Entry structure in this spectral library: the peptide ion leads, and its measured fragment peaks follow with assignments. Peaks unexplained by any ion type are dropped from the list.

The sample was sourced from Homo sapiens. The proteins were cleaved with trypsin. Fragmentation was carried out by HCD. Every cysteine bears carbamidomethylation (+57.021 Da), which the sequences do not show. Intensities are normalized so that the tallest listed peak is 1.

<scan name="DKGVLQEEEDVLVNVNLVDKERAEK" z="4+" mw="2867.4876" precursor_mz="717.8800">
<masses>101.071 102.055 129.102 130.086 147.113 226.118 327.202 400.218 513.305 632.339 650.861 699.370 707.885 757.418 760.428 770.395 813.963 875.455 899.442 974.536 1143.516 1201.662</masses>
<heights>0.103 0.162 1.000 0.164 0.293 0.091 0.089 0.098 0.079 0.083 0.081 0.071 0.289 0.266 0.154 0.077 0.205 0.110 0.069 0.112 0.151 0.125</heights>
<label>"Imm-Q" "Imm-E" "y1-H2O" "y1-NH3" "y1" "b2-H2O" "int LVN" "b4" "b5" "y5" "y11++" "y12-NH3++" "y12++" "y13++" "y6" "b7" "y14++" "y7" "b8" "y8" "b10" "y10"</label>
</scan>
How sure: 0.99